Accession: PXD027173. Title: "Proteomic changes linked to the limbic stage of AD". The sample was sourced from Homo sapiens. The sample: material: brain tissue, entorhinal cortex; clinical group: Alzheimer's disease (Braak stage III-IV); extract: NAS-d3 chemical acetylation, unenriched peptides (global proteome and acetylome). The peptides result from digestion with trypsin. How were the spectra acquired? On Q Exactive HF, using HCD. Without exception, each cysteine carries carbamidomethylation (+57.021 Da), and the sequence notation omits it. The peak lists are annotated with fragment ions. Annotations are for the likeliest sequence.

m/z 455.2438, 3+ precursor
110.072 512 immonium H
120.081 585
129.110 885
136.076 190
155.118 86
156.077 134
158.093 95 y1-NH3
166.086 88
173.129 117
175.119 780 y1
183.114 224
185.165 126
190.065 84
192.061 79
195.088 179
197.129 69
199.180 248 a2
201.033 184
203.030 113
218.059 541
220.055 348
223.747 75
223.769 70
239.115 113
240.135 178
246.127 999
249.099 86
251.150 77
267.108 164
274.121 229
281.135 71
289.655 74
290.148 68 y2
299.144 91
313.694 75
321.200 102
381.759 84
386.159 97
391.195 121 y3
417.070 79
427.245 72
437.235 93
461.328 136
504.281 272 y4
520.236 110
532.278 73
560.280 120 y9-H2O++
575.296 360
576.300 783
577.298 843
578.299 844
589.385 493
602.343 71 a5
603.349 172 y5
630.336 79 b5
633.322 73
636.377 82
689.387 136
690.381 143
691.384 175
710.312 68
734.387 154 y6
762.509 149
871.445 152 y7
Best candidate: LIHEHMVITDR
How sure: 99%
Modified residues: none
Formula: C59H98N18O17S
Monoisotopic mass: 1362.7078 Da
Matched intensity: 20%
Backbone bonds with an ion: 7 of 10
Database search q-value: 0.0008
Species: Homo sapiens
Residues whose order the peaks leave open: L1-E4